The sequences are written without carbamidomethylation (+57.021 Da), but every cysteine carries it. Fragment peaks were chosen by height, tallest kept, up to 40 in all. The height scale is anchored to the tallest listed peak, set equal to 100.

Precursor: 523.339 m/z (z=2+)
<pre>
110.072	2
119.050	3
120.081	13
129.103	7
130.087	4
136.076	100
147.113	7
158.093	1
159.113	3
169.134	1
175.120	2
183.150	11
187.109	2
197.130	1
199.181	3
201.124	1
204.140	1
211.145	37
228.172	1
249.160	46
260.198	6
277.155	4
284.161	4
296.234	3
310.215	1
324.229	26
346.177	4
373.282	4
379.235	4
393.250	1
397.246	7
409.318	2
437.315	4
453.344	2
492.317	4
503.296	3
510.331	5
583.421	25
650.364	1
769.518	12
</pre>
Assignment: YISVPLIIK
P(correct): 0.99
Modifications: none
Theoretical neutral mass: 1044.6583 Da
Share of listed intensity explained: 86%
Cleavages seen: 5 of 8
Measured neutral mass: 1044.663 Da
Order taken from the database: Y1-I2, S3-V4, P5-L6
Marked peaks: 147.113 is y1, 260.198 is y2, 373.282 is y3, 583.421 is y5, 769.518 is y7, 277.155 is b2, 129.103 is y1-18, 130.087 is y1-17, 346.177 is b3-18, 249.160 is a2, 159.113 is internal SV-28, 169.134 is internal VP-28, 183.150 is internal PL-28, 187.109 is internal SV, 197.130 is internal VP, 201.124 is internal IS, 211.145 is internal PL, 284.161 is internal SVP, 310.215 is internal VPL, 324.229 is internal PLI, 397.246 is internal ISVP, 437.315 is internal PLII, 136.076 is imm(Y)

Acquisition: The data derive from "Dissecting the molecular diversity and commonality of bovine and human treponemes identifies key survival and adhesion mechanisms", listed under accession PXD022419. Conditions of this sample: material: cell pellet. Proteins were digested with trypsin. The measurements were made on Q Exactive.